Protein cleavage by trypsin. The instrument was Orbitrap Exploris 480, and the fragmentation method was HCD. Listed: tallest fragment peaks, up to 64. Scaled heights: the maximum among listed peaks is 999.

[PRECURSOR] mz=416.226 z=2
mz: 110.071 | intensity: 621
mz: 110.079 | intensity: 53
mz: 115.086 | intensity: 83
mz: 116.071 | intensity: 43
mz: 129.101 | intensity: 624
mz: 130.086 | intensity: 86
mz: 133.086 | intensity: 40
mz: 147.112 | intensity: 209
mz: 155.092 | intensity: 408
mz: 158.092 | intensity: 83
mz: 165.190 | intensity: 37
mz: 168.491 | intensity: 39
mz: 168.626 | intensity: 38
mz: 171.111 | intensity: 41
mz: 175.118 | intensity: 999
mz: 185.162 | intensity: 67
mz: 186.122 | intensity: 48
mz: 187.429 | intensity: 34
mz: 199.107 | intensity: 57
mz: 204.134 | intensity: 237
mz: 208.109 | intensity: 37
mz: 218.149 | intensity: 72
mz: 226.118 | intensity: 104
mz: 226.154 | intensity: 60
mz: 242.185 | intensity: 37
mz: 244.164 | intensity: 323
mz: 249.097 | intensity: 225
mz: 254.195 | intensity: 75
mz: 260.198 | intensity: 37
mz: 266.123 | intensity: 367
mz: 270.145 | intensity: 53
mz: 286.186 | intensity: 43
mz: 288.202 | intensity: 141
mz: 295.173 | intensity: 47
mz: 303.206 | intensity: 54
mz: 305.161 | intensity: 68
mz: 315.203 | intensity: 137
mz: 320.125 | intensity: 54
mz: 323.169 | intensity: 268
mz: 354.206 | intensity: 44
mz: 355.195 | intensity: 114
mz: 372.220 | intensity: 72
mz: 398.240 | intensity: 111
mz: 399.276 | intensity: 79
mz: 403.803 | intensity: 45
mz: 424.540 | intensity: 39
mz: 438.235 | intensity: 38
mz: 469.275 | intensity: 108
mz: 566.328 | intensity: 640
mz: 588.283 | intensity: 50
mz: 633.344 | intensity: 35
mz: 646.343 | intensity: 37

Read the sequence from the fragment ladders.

From precursor m/z 416.226 and charge 2+, the neutral mass comes to 830.437 Da.

The y series is read from the C-terminus and starts from water plus a proton (19.018):
y1 147.112: +128.094 = K
y2 244.164: +97.052 = P
y3 372.220: +128.056 = Q
y4 469.275: +97.055 = P
y5 566.328: +97.053 = P
From the final y ion to the full peptide (MH+): 265.12 = perhaps H + Q (order unknown)

b-ion series, N-terminus onward, starting at 1.007 (a proton):
b2 266.123: +265.116 = perhaps H + Q (order unknown)
b ion 588.283: +322.160 = a stretch of undetermined residues
Last b ion to MH+ minus water: 225.15 = perhaps K + P (order unknown)

These steps get as far as <gap 265.116>PPQPK, leaving the gaps open.

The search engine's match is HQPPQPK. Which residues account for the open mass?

265.116 Da is HQ, whose residues add up to 265.117.
Total: 830.440 Da calculated, 830.437 Da from the precursor.

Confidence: very strong, 99%
What each peak is: y1 at 147.112; y2 at 244.164; y3 at 372.220; y4 at 469.275; y5 at 566.328; b2 at 266.123; b5 at 588.283; y1-18 at 129.101; y1-17 at 130.086; y2-18 at 226.154; y3-17 at 355.195; b2-17 at 249.097; int(QPP) at 323.169; imm H at 110.071